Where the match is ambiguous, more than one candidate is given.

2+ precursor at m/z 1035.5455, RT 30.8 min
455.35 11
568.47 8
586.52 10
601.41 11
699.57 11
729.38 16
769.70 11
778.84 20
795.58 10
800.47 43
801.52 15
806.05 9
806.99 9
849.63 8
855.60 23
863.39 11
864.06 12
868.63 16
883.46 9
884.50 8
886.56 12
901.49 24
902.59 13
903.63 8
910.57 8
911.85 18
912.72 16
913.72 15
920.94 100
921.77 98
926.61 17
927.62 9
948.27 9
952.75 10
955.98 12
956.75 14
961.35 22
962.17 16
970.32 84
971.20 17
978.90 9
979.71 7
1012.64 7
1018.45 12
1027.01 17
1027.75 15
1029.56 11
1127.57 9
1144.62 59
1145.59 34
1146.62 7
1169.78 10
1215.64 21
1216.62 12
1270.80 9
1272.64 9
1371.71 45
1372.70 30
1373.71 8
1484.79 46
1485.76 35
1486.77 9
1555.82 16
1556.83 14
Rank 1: NDSQRQATKDAGVIAGLNVL
Match confidence: 0.99
Modifications: none; Monoisotopic mass: 2069.0865 Da; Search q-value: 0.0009; Neutral mass: 2069.076 Da; Order taken from the database: N1-R5, G16-V19
Annotation:
455.35 11 unknown
568.47 8 y6-H2O
586.52 10 y6
601.41 11 b5
699.57 11 y7
729.38 16 b6
769.70 11 unknown
778.84 20 unknown
795.58 10 unknown
800.47 43 b7
801.52 15 b7+i
806.05 9 unknown
806.99 9 unknown
849.63 8 unknown
855.60 23 y9
863.39 11 unknown
864.06 12 unknown
868.63 16 unknown
883.46 9 b8-H2O
884.50 8 unknown
886.56 12 unknown
901.49 24 b8
902.59 13 b8+i
903.63 8 unknown
910.57 8 unknown
911.85 18 unknown
912.72 16 unknown
913.72 15 unknown
920.94 100 y18^2 or b18^2
921.77 98 unknown
926.61 17 y10
927.62 9 y10+i
948.27 9 unknown
952.75 10 unknown
955.98 12 unknown
956.75 14 unknown
961.35 22 unknown
962.17 16 unknown
970.32 84 b19^2
971.20 17 unknown
978.90 9 unknown
979.71 7 unknown
1012.64 7 b9-NH3
1018.45 12 unknown
1027.01 17 unknown
1027.75 15 unknown
1029.56 11 b9
1127.57 9 b10-NH3
1144.62 59 b10
1145.59 34 b10+i
1146.62 7 unknown
1169.78 10 y12
1215.64 21 b11
1216.62 12 b11+i
1270.80 9 y13
1272.64 9 b12
1371.71 45 b13
1372.70 30 b13+i
1373.71 8 unknown
1484.79 46 b14
1485.76 35 b14+i
1486.77 9 unknown
1555.82 16 b15
1556.83 14 b15+i

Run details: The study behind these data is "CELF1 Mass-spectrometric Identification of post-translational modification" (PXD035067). Sample source (organism): Homo sapiens. Conditions of this sample: strain: MCF-10A; material: cells, GFP-CELF1 immunoprecipitate gel band; genotype: overexpression of GFP-tagged wild-type CELF1; extract: chymotrypsin digest. The digesting enzyme was chymotrypsin. Peptides were fragmented with CID and the spectra were recorded on Orbitrap Fusion Lumos. Fragment m/z values are accurate only to about 0.5.